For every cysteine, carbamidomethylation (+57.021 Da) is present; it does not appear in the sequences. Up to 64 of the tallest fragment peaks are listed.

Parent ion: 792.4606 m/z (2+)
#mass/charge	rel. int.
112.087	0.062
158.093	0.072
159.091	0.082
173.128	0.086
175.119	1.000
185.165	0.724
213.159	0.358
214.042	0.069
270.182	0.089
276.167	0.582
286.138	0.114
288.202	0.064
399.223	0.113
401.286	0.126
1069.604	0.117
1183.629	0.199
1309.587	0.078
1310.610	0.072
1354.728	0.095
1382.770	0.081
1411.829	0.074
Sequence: IVGEVTADRLEILR [90%]
PTMs: none
Chemical formula: C69H122N20O22
Calculated mass: 1582.9043 Da
Mass error: +1.5 ppm
Bond coverage: 6 of 13
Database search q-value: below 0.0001
From protein: GMP synthase [glutamine-hydrolyzing] (guaA, A0A4Y3QHM3)
Observed mass: 1582.907 Da
Ions assigned: 175.12 y1; 288.20 y2; 401.29 y3; 213.16 b2; 270.18 b3; 399.22 b4; 1183.63 b11; 158.09 y1-NH3; 1069.60 y9-NH3; 1354.73 y12-NH3; 185.17 a2; 286.14 internal VGE; 112.09 immonium R-NH3

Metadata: Species sampled: Microbacterium sp. LEw-1055. Proteins separated by SDS-PAGE, bands sliced and digested with trypsin; peptides analysed by nanoLC-MS/MS on a Q Exactive HF with a 180-min gradient. The protease here was trypsin. For these measurements the instrument was Q Exactive HF.